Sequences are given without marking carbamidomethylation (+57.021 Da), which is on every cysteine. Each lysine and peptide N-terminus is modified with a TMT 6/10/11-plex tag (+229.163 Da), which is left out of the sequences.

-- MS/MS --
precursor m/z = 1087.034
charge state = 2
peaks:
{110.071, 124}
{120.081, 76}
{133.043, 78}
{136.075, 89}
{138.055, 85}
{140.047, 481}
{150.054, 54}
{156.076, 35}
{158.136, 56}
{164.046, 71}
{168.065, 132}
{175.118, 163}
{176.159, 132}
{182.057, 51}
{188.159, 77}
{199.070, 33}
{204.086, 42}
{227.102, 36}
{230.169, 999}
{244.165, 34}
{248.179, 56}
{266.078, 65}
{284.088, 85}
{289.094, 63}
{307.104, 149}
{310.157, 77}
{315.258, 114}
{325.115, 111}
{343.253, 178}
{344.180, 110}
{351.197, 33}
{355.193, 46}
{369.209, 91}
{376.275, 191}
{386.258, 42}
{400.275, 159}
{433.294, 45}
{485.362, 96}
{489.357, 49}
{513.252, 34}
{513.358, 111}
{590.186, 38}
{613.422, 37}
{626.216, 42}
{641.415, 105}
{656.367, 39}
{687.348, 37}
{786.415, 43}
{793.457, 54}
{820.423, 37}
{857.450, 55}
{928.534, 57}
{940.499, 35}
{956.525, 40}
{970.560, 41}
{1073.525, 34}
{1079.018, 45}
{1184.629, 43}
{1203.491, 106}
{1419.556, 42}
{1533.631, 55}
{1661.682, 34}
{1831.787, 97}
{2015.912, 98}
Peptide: IGIQLTDSEYVVCCMR [confident, 99%]
Cleavages seen: 8 of 15
Neutral mass: 2172.053 Da
Order not shown by the fragments: T6-D7, S8-V12, C13-M15
Marked peaks: C(cam) immonium (133.043), Y immonium (136.075), y1 (175.118), tag ion (230.169), a1 (315.258), b1 (343.253), b2 (400.275), a3 (485.362), b3 (513.358), a4 (613.422), y4 (626.216), b4 (641.415), y9 (1203.491), y11 (1419.556)

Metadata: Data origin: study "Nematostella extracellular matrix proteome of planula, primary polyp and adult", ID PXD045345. The sample is from Nematostella vectensis. Sample details: material: decellularized mesoglea (extracellular matrix). For digestion, trypsin was used. MS instrument: Q Exactive.